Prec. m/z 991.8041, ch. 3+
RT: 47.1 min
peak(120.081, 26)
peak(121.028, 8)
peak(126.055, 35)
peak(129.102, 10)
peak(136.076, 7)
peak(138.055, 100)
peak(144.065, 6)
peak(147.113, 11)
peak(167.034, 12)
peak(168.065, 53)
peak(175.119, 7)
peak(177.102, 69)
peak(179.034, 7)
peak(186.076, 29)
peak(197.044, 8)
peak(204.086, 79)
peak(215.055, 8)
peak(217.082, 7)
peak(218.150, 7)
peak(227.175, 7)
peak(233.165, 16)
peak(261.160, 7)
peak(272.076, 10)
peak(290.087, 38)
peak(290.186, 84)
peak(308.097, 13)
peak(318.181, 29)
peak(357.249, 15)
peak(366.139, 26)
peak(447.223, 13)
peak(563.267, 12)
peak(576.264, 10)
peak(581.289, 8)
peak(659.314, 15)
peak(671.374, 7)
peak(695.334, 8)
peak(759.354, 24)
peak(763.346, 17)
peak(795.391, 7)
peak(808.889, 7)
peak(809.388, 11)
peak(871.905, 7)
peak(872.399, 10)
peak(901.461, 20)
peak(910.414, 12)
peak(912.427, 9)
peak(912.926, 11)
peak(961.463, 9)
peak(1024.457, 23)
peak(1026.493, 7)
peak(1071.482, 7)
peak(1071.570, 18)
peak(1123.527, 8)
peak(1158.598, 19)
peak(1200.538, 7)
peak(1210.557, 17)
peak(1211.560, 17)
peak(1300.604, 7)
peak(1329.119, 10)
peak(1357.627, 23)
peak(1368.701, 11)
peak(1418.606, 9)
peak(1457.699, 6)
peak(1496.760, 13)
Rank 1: [Carbamidomethyl]-FLEEAKNHYQAEVFSVNFAESEEAK, probability 0.55; else FLE[Carbamidomethyl]EAKNHYQAEVFSVNFAESEEAK, probability 0.10; else none of these, probability 0.35
The fragments leave the site open.
What each peak is (top candidate): 147.113 = y1, 218.150 = y2, 563.267 = y5, 763.346 = y7, 910.414 = y8, 1024.457 = y9, 1123.527 = y10, 1210.557 = y11, 1357.627 = y12, 318.181 = b2, 447.223 = b3, 576.264 = b4, 1026.493 = b8, 659.314 = b10++, 759.354 = b12++, 808.889 = b13++, 129.102 = y1-H2O, 1300.604 = b10-NH3, 177.102 = a1, 290.186 = a2, 120.081 = immonium F, 136.076 = immonium Y, 809.388 = b13++ M+1, 1211.560 = y11 M+1

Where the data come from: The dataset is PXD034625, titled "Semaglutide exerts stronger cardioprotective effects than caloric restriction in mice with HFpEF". Source species: Mus musculus. Conditions of this sample: material: blood plasma. Proteins were subjected to digestion with trypsin. Fragmented by HCD.